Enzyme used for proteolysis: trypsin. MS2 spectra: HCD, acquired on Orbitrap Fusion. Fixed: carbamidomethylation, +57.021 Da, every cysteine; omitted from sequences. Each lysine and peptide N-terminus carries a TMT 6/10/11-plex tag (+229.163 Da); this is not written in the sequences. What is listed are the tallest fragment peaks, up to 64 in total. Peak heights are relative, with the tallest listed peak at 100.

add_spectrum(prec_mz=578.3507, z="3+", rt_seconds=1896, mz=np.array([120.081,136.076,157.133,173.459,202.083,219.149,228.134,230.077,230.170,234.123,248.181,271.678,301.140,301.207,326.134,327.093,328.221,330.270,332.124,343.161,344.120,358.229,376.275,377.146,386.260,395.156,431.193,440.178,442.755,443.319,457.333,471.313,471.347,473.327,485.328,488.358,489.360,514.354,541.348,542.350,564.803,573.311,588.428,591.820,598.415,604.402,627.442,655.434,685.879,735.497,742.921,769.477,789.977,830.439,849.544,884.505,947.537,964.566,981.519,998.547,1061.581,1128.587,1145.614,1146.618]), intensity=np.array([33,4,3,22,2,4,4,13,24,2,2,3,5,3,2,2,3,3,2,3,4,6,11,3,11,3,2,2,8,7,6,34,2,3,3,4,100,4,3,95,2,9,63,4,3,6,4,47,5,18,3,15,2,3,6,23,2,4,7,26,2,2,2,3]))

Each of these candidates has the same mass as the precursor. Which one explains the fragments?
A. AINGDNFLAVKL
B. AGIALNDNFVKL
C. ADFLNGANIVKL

Choice B, AGIALNDNFVKL.

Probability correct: 0.99
Assigned peaks:
120.081: imm F
202.083: int ND-CO
228.134: int LN
230.077: int ND
230.170: whole tag
301.207: b1
343.161: int LND
344.120: int NDN
358.229: b2
377.146: int DNF
443.319: a3
457.333: int VK
471.313: b3
471.347: y2-H2O
489.360: y2
514.354: a4
542.350: b4
588.428: y3
604.402: int FVK
627.442: a5
655.434: b5
735.497: y4
769.477: b6
849.544: y5
884.505: b7
947.537: y6-NH3
964.566: y6
981.519: b8-NH3
998.547: b8
1061.581: y7-NH3
1128.587: b9-NH3
1145.614: b9
1146.618: b9 13C